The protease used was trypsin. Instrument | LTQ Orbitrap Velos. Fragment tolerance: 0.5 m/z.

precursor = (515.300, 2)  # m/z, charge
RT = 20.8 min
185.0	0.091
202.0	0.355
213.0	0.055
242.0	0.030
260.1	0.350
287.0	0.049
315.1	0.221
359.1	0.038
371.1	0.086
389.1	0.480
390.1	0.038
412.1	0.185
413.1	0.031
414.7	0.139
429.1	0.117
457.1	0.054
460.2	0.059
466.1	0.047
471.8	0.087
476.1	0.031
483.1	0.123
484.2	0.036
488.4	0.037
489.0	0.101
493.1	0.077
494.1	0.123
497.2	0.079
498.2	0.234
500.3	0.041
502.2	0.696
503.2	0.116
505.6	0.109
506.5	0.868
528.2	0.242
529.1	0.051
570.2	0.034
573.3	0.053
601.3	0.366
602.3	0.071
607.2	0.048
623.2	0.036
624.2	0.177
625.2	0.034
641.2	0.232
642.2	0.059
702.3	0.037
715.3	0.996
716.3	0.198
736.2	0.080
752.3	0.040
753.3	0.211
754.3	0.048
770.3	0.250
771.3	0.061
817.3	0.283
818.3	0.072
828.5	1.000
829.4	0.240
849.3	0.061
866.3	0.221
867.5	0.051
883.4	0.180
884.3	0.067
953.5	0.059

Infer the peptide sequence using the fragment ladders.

The 2+ precursor ion, m/z 515.300, has neutral mass 1028.585 Da.

y fragments, read from the C-terminus, starting with one water and one proton (19.018):
y2 260.1: +241.1 = a gap that may be K/Q + L/I (this step gives no order)
y3 389.1: +129.0 = E
y4 502.2: +113.1 = L/I
y5 601.3: +99.1 = V
y6 715.3: +114.0 = N
y7 828.5: +113.2 = L/I
Last y -> MH+ (whole peptide): 201.1 = a gap that may be N + S (this step gives no order)

b-ion ladder, read starting at the N-terminus, from a single proton (1.007):
b2 202.0: +201.0 = a gap that may be N + S (this step gives no order)
b3 315.1: +113.1 = L/I
b4 429.1: +114.0 = N
b5 528.2: +99.1 = V
b6 641.2: +113.0 = L/I
b7 770.3: +129.1 = E
b8 883.4: +113.1 = L/I
What remains between the final b ion and the whole peptide (MH+, less water)? 128.2 = K/Q

Partial sequence: [201.0]LNVLEL(K/Q). L is written for L/I.

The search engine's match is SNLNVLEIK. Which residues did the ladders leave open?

201.0 Da is SN, whose residues add up to 201.075.
The peptide's calculated mass is 1028.587 Da.

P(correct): 99%
Annotation: 185.0: b2-NH3 | 202.0: b2 | 242.0: y2-H2O | 260.1: y2 | 287.0: a3 | 315.1: b3 | 371.1: y3-H2O | 389.1: y3 | 390.1: y3 13C | 412.1: b4-NH3 | 413.1: b4-NH3 13C | 414.7: y7++ | 429.1: b4 | 471.8: y8++ | 502.2: y4 | 503.2: y4 13C | 506.5: precursor-H2O++ | 528.2: b5 | 529.1: b5 13C | 601.3: y5 | 602.3: y5 13C | 623.2: b6-H2O | 624.2: b6-NH3 | 625.2: b6-NH3 13C | 641.2: b6 | 642.2: b6 13C | 715.3: y6 | 716.3: y6 13C | 752.3: b7-H2O | 753.3: b7-NH3 | 754.3: b7-NH3 13C | 770.3: b7 | 771.3: b7 13C | 828.5: y7 | 829.4: y7 13C | 866.3: b8-NH3 | 867.5: b8-NH3 13C | 883.4: b8 | 884.3: b8 13C